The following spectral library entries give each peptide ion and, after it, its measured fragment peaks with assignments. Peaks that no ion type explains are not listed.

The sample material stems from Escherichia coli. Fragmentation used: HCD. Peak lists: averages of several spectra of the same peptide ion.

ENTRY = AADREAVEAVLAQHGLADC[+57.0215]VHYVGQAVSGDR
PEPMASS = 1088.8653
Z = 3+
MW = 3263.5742
peak|mass/charge|I|Ion
1|110.072|53|imm H
2|175.119|75|y1
3|434.200|33|y4
4|457.223|19|b9^2
5|506.758|21|b10^2
6|533.269|15|y5
7|594.793|18|y11^2
8|604.307|19|y6
9|724.342|19|y13^2
10|731.377|28|b14^2
11|732.368|15|y7
12|759.888|72|b15^2
13|789.386|100|y8
14|816.430|52|b16^2
15|851.949|40|b17^2
16|888.455|81|y9
17|902.427|43|y17^2
18|909.463|68|b18^2
19|913.438|29|b9
20|970.957|50|y18^2
21|989.477|33|b19^2
22|1003.168|25|y28^3
23|1012.508|54|b10
24|1026.479|15|y19-NH3^2
25|1039.012|38|b20^2
26|1051.518|88|y10
27|1070.507|18|y20^2
28|1082.864|40|prec-H2O^3
29|1083.196|100|prec-NH3^3
30|1107.541|60|b21^2
31|1125.592|32|b11
32|1127.048|15|y21^2
33|1188.578|95|y11
34|1196.630|41|b12
35|1238.614|27|b23^2
36|1267.621|12|y24-H2O^2
37|1287.647|19|y12
38|1296.695|14|a13
39|1324.688|85|b13
40|1447.679|45|y13
41|1461.747|30|b14
42|1545.740|21|b30^2
43|1562.704|33|y14
44|1633.741|36|y15
45|1803.850|35|y17
46|1817.914|12|b18
Match probability: 99%

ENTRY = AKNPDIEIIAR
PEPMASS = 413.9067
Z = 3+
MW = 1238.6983
peak|mass/charge|I|Ion
1|86.097|100|imm L/I
2|87.056|3|imm N
3|102.055|17|imm E
4|112.087|2|imm R-NH3
5|157.133|9|internal IA-CO
6|158.092|5|y1-NH3
7|175.119|27|y1
8|180.124|2|y3^2
9|183.113|6|b2-NH3
10|185.128|6|internal IA
11|199.180|5|internal II-CO
12|200.139|10|b2
13|212.103|5|internal NP
14|213.087|4|internal PD
15|227.176|2|internal II
16|229.132|5|y2-NH3
17|246.156|17|y2
18|263.634|5|b5^2
19|314.182|8|b3
20|327.130|5|internal NPD
21|342.214|3|y3-NH3
22|359.240|30|y3
23|472.324|31|y4
24|526.261|15|b5
25|583.357|7|y5-H2O
26|601.367|17|y5
27|639.346|5|b6
28|714.450|8|y6
Match probability: 99%